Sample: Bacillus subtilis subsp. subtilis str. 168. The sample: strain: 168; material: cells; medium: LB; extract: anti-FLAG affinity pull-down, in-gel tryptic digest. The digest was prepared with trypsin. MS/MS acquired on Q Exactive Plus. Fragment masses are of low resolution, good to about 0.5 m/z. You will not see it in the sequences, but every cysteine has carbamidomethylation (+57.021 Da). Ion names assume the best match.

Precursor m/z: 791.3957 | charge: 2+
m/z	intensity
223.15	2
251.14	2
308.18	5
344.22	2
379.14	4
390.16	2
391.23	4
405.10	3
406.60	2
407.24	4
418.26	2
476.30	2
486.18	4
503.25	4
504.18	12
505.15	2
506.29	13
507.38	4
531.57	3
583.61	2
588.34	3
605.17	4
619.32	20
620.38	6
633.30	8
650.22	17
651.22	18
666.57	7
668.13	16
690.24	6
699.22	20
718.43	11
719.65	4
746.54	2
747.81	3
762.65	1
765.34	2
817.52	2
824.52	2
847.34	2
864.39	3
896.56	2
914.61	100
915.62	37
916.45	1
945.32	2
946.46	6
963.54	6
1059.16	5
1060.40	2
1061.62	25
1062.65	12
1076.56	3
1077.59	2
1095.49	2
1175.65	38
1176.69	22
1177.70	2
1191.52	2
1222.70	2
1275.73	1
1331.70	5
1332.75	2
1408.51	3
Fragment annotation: 391.23 (y3 +TDR) | 506.29 (y4 +D) | 619.32 (y5 +L) | 718.43 (y6 +V) | 817.52 (y7 +V) | 914.61 (y8 +P) | 1061.62 (y9 +F) | 531.57 (y9(2+)) | 1175.65 (y10 +N) | 588.34 (y10(2+)) | 1331.70 (y12 +GV) | 666.57 (y12(2+)) | 251.14 (b2 +SY) | 308.18 (b3 +G) | 407.24 (b4 +V) | 864.39 (b8) | 963.54 (b9 +V) | 1076.56 (b10 +L) | 896.56 (y8-H2O) | 503.25 (b5-H2O) | 504.18 (b5-NH3) | 650.22 (b6-H2O) | 651.22 (b6-NH3) | 847.34 (b8-NH3) | 946.46 (b9-NH3) | 223.15 (a2) | 505.15 (b5-NH3 M+1) | 507.38 (y4 M+1) | 620.38 (y5 M+1) | 915.62 (y8 M+1) | 1062.65 (y9 M+1) | 1077.59 (b10 M+1) | 1176.69 (y10 M+1) | 1332.75 (y12 M+1)
Match: SYGVNFPVVLDTDR
Probability correct: 99%
PTMs: none | Calculated monoisotopic mass: 1580.7835 Da | Mass error: -4.2 ppm | Intensity explained: 78% | From protein: Thiol-disulfide oxidoreductase ResA (resA, P35160) | Residues: 116-129 | Residues the ladder does not order: S1-Y2, T12-R14